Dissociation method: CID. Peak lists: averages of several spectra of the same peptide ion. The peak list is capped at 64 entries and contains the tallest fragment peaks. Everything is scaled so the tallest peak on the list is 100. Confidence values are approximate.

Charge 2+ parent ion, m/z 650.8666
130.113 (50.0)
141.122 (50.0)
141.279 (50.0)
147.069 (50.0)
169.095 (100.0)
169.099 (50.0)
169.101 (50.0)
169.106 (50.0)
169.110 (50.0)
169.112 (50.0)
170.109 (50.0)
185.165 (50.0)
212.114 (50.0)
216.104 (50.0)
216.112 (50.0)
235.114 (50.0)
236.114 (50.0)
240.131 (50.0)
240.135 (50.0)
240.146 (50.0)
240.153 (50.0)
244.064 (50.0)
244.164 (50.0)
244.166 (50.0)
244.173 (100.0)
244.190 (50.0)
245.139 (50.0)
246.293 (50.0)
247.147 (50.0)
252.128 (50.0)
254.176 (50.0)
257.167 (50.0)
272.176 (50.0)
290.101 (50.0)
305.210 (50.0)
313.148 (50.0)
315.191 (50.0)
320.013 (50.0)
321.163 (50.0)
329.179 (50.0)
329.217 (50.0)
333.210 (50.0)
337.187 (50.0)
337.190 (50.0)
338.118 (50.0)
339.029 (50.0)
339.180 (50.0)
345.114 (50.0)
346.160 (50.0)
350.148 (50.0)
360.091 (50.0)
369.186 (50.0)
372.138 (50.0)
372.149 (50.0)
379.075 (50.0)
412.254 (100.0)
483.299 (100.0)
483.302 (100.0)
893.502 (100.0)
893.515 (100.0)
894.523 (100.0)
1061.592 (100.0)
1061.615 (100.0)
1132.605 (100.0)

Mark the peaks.
244.166: y(2) +PK | 315.191: y(3) +A | 412.254: y(4) +P | 483.299: y(5) +A | 893.515: y(9) | 1061.592: y(11) +PA | 1132.605: y(12) +A | 169.099: b(2) +AP | 240.135: b(3) +A | 337.187: b(4) +P | 894.523: y(9) isotope

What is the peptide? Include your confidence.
{"APAPAPEALAPAPK": "99%"}

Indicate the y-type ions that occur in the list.
y2, y3, y4, y5, y9, y11 and y12.

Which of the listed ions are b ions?
b2, b3 and b4.